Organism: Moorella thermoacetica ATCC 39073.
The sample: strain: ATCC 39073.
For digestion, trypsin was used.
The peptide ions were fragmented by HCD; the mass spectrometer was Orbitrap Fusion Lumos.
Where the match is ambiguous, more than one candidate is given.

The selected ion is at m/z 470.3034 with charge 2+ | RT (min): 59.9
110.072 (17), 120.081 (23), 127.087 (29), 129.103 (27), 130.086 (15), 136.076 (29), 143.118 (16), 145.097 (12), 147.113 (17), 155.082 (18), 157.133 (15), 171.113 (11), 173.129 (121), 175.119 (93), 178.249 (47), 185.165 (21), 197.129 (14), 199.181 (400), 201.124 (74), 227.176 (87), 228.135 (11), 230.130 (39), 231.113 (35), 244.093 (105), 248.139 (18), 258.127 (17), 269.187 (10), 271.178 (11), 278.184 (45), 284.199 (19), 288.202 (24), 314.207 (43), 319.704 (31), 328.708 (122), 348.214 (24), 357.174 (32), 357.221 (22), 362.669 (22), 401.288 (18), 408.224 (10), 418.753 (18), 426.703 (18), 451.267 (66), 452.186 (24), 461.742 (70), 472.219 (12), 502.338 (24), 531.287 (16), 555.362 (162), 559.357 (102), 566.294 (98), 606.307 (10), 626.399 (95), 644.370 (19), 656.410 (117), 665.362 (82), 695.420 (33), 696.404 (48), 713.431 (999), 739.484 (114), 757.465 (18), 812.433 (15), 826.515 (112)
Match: IIGPGTLLR (0.99)
Chemical formula: C43H78N12O11
Calculated mass: 938.5913 Da
Error: +1.0 ppm
Explained intensity: 59%
Backbone bonds with an ion: 8 of 8
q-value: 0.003
Residues the ladder does not order: none
Peak identities: 127.09 [internal GP-CO], 143.12 [internal IG-CO], 155.08 [internal GP], 171.11 [internal IG], 175.12 [y1], 199.18 [a2], 227.18 [b2], 271.18 [y2-NH3], 284.20 [b3], 288.20 [y2], 319.70 [y6-H2O²⁺], 328.71 [y6²⁺], 348.21 [y7-H2O²⁺], 357.22 [y7²⁺], 401.29 [y3], 502.34 [y4], 559.36 [y5], 656.41 [y6], 695.42 [y7-H2O], 696.40 [y7-NH3], 713.43 [y7], 826.52 [y8]
Further peaks fit a co-eluting peptide: QFVDYLR (2+), giving 451.27 [y3], 566.29 [y4], 665.36 [y5], 812.43 [y6]